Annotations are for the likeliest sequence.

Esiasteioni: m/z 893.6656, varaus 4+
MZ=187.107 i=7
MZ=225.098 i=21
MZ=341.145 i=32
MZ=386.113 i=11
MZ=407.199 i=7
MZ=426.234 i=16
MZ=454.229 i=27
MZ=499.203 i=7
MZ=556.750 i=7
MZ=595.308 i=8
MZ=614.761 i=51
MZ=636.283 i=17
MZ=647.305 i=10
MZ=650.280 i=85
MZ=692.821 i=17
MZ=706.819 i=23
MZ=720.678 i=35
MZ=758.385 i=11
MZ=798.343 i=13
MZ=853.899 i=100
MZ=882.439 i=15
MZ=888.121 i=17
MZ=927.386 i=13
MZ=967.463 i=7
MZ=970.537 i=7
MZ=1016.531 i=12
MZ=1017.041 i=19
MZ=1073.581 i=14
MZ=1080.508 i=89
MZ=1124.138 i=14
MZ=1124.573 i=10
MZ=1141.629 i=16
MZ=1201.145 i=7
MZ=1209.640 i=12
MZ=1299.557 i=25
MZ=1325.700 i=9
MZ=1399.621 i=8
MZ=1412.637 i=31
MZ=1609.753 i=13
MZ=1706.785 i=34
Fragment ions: 407.20 is y3, 556.75 is y9^2, 1399.62 is y12, 1609.75 is y14, 1706.79 is y15, 853.90 is y15^2, 967.46 is y17^2, 1080.51 is y19^2, 720.68 is y19^3, 758.39 is y20^3, 882.44 is y23^3, 225.10 is b2, 386.11 is b3, 499.20 is b4, 798.34 is b7, 927.39 is b8, 614.76 is b10^2, 1299.56 is b11, 650.28 is b11^2, 1412.64 is b12, 706.82 is b12^2, 341.15 is PEN internal, 454.23 is IPEN internal, 595.31 is PPLTAD internal
Proposed peptides:
* SHC(cm)IAEVEK(cm)DAIPENLPPLTADFAEDKDVC(cm)K - weak
Measured neutral mass: 3570.633 Da

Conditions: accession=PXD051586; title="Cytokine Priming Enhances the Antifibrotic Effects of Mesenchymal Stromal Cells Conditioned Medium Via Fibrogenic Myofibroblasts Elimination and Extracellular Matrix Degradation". The biological source of the sample is Homo sapiens. The study tests whether conditioned medium from human adipose-derived mesenchymal stromal cells promotes fibrosis resolution in vitro, and whether cytokine priming of the cells enhances this effect. The secreted proteome of resting and cytokine-primed stromal cell conditioned medium from four donors was profiled by label-free LC-MS/MS. Recorded for this sample: strain: adipose-derived mesenchymal stromal cells; material: conditioned medium; treatment: none (resting); extract: proteins retained on 3 kDa filter. The protease here was trypsin. Instrument: Orbitrap Fusion.